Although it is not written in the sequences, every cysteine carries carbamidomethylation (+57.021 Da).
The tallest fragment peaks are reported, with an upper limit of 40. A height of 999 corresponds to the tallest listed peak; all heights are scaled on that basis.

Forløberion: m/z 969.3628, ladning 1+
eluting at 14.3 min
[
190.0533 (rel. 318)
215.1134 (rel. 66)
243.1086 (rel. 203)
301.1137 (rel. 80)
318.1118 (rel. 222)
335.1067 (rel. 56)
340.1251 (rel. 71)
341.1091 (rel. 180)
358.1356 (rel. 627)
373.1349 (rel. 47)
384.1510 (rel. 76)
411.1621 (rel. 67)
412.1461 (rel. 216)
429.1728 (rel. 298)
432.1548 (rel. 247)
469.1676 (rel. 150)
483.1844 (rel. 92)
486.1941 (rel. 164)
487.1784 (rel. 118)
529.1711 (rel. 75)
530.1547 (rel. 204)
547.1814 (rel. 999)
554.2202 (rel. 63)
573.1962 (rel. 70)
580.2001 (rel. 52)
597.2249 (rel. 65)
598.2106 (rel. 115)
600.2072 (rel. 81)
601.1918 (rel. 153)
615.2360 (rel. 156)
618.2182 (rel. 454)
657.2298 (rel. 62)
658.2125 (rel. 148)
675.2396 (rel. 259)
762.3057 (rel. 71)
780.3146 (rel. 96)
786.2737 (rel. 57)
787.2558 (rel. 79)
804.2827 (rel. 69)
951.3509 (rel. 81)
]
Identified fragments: y7 (780.3146), b1 (190.0533), b2 (318.1118), b3 (432.1548), b4 (547.1814), b5 (618.2182), b6 (675.2396), b7 (804.2827), y7-H2O (762.3057), b4-CH4SO (483.1844), b4-H2O (529.1711), b4-NH3 (530.1547), b5-CH4SO (554.2202), b5-H2O (600.2072), b5-NH3 (601.1918), b6-H2O (657.2298), b6-NH3 (658.2125), b7-H2O (786.2737), b7-NH3 (787.2558), precursor-H2O (951.3509), QN-CO internal (215.1134), QN internal (243.1086), NDA internal (301.1137), QND internal (358.1356), DAGE internal (373.1349), QNDA internal (429.1728)
Match: [Acetyl]-M[Oxidation]QNDAGEF
P(correct): 99%
Modified residues: acetylation on the N-terminus and oxidation on M1 | Elemental formula: C39H56N10O17S | Explained intensity: 77% | From protein: Small ribosomal subunit protein eS21 (RPS21, P63220) | Residues: 1-8 | Residues whose order the peaks leave open: none

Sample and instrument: The sample derives from Homo sapiens. Sample details: strain: A375; material: melanoma cells; extract: MHC class I immunopeptides (mild acid elution); method: Orbitrap Astral, data dependent acquisition. No protease was added before measurement. Fragmentation by HCD.